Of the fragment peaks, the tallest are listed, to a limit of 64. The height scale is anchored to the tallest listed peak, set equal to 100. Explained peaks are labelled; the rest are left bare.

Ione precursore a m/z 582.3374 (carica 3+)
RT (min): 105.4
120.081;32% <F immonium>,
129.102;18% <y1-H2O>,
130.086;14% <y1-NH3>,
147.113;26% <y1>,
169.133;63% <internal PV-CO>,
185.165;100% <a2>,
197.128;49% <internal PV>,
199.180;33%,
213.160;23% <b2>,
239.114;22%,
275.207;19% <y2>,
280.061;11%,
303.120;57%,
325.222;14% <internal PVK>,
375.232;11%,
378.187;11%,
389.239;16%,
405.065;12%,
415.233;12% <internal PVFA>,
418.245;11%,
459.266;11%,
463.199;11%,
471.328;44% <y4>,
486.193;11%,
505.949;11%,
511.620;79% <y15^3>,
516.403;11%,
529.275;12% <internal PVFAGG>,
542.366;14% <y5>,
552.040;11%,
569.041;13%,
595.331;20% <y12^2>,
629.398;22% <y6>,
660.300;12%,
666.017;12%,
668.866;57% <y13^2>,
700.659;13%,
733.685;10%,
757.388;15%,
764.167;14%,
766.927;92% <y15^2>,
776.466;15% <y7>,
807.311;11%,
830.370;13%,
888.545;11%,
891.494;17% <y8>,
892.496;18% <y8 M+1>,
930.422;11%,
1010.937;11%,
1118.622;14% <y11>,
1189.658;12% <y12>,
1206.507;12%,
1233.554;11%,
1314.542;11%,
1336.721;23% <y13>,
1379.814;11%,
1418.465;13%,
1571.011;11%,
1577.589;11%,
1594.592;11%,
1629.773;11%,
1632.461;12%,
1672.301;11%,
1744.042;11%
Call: VIPVFAGGLDFSAPVKK
Probability: 0.99
Formula: C84H133N19O21; Calculated monoisotopic mass: 1743.9923 Da; Backbone bonds with an ion: 11 of 16; Protein match: magnesium chelatase (CHLRE_07g325500v5, A8I7P5); Protein positions: 369-385; Organism: Chlamydomonas reinhardtii; Stretches of unproven order: V1-I2, P3-V4, G7-L9, P14-V15

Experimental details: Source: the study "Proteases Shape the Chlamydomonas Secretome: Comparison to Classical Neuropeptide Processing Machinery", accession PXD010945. The sample was prepared from Chlamydomonas reinhardtii. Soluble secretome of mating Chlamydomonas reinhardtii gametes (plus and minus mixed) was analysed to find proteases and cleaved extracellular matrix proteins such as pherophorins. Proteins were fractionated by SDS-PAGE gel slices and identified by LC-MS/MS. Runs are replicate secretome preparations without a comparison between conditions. The sample: material: soluble secretome of mating gametes; extract: SDS-PAGE gel slice, tryptic digest. Digest: trypsin. Instrument = Orbitrap Fusion.